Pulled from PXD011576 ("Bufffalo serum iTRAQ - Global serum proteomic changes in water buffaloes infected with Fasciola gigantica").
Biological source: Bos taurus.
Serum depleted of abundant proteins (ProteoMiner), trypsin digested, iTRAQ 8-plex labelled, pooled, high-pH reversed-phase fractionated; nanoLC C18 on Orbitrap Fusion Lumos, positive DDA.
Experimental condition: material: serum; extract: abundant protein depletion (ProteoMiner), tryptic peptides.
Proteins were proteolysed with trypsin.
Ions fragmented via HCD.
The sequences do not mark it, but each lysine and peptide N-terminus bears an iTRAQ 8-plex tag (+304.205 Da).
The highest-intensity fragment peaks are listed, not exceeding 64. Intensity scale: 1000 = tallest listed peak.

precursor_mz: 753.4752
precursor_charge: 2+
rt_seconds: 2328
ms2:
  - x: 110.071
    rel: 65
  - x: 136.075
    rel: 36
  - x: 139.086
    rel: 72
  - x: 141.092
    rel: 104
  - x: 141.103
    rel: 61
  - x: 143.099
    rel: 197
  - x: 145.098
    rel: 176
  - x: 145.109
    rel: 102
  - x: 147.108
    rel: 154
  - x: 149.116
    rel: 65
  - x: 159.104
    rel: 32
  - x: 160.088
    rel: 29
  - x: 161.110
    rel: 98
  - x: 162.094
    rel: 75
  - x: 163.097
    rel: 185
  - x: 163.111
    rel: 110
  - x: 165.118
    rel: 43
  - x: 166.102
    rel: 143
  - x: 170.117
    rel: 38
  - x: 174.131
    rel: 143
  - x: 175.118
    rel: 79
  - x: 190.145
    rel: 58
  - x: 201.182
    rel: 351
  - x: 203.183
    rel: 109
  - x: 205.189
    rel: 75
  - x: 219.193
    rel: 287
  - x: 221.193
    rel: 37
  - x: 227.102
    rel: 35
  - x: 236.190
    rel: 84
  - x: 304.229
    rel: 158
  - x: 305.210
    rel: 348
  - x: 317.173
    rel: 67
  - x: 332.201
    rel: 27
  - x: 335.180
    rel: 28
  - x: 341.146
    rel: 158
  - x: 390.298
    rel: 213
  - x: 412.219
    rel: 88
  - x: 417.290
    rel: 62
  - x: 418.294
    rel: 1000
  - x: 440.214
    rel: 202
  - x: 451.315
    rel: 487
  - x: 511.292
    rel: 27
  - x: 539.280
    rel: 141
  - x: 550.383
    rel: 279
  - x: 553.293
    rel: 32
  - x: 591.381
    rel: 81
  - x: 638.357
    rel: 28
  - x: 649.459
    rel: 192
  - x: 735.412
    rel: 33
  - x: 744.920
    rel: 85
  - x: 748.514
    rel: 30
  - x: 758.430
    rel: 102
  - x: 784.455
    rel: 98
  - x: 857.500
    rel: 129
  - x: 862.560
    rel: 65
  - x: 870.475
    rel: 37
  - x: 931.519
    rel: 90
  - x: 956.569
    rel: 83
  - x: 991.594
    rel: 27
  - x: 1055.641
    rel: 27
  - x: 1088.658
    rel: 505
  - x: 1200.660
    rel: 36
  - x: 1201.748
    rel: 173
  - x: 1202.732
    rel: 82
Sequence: LPENVVVK (99%)
Monoisotopic mass: 1504.9438 Da
Intensity explained: 48%
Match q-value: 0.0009
Precursor neutral mass: 1504.936 Da
Annotated peaks: 305.210 -> whole tag, 341.146 -> int. PEN, 390.298 -> a1, 418.294 -> b1, 440.214 -> int. PENV, 451.315 -> y1, 539.280 -> int. PENVV, 550.383 -> y2, 649.459 -> y3, 748.514 -> y4, 758.430 -> b4, 857.500 -> b5, 862.560 -> y5, 956.569 -> b6, 991.594 -> y6, 1055.641 -> b7, 1088.658 -> y7